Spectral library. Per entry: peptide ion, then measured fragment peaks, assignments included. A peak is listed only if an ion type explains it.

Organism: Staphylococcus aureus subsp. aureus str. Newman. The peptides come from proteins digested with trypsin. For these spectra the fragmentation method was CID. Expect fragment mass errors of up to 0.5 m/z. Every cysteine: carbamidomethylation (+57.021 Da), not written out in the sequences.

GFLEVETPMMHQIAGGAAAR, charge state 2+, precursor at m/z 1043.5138
	502.2 5 (y6)
	546.2 4 (b5)
	573.3 11 (y7)
	656.0 8 (y13(2+))
	686.5 12 (y8)
	687.5 3 (y8+i)
	706.6 10 (y14(2+))
	758.4 5 (b7-H2O)
	771.2 5 (y15(2+))
	776.4 3 (b7)
	797.5 6 (y9-NH3)
	814.6 10 (y9)
	820.6 10 (y16(2+))
	885.1 4 (y17(2+))
	941.6 4 (y18(2+))
	951.5 25 (y10)
	952.5 6 (y10+i)
	1082.6 10 (y11)
	1083.6 3 (y11+i)
	1213.7 3 (y12)
	1214.9 3 (y12+i)
	1272.7 6 (b11)
	1310.7 100 (y13)
	1311.7 27 (y13+i)
	1400.8 8 (b12)
	1411.8 30 (y14)
	1412.8 13 (y14+i)
	1513.9 6 (b13)
	1540.8 24 (y15)
	1541.8 6 (y15+i)
	1584.9 6 (b14)
	1586.0 2 (b14+i)
	1639.9 5 (y16)
	1640.9 3 (y16+i)
	1642.0 4 (b15)
	1841.0 3 (b18)
	1911.9 3 (b19)
Confidence: near certain